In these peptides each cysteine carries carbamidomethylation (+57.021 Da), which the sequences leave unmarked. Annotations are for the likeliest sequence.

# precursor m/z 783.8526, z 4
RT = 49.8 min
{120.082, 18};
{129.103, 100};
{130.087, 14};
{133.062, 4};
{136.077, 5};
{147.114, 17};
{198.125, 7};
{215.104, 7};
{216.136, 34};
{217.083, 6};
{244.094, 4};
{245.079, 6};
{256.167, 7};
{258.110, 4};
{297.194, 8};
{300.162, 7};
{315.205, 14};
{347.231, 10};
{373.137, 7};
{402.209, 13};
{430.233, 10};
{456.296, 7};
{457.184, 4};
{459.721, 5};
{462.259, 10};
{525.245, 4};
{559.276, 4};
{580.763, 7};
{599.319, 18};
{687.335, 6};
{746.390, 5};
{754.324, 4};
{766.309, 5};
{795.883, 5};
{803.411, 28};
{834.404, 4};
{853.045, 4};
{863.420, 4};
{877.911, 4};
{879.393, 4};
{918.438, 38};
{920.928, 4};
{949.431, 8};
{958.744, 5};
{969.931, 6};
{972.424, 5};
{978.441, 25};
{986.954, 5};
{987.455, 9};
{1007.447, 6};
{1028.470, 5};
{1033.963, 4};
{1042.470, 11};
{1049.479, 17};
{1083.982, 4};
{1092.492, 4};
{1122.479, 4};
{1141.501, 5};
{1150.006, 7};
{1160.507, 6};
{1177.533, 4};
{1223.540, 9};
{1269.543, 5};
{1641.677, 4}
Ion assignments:
ion	m/z
imm(F)	120.082
y1-H2O	129.103
y1-NH3	130.087
imm(Y)	136.077
y1	147.114
b2-H2O	198.125
VD internal	215.104
b2	216.136
DE-CO internal	217.083
DQ internal	244.094
DE internal	245.079
EQ internal	258.110
b3-H2O	297.194
y5^2	300.162
b3	315.205
y3	347.231
DEQ internal	373.137
y7^2	402.209
b4	430.233
DGFH internal	457.184
y8^2	459.721
y4	462.259
y9^2	525.245
b5	559.276
y10-NH3^2	580.763
y5	599.319
b6	687.335
y6	746.390
b13^2	795.883
y7	803.411
b7	834.404
y8	918.438
b15^2	920.928
b8	949.431
b16-NH3^2	969.931
b16^2	978.441
y17^2	1028.470
b17-NH3^2	1033.963
b17^2	1042.470
y9	1049.479
y18-NH3^2	1083.982
y18^2	1092.492
y19-NH3^2	1141.501
y19^2	1150.006
y10-NH3	1160.507
y10	1177.533
y20^2	1223.540
Candidate peptides: {"SKVDEQFDQLERDYSDQMDGFHDSIK": "99%"}
PTMs: none; Intensity explained: 86%; Cleavages seen: 19 of 25; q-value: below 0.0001

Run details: Peptides were generated by digestion with trypsin. Setup: Orbitrap Exploris 480, HCD.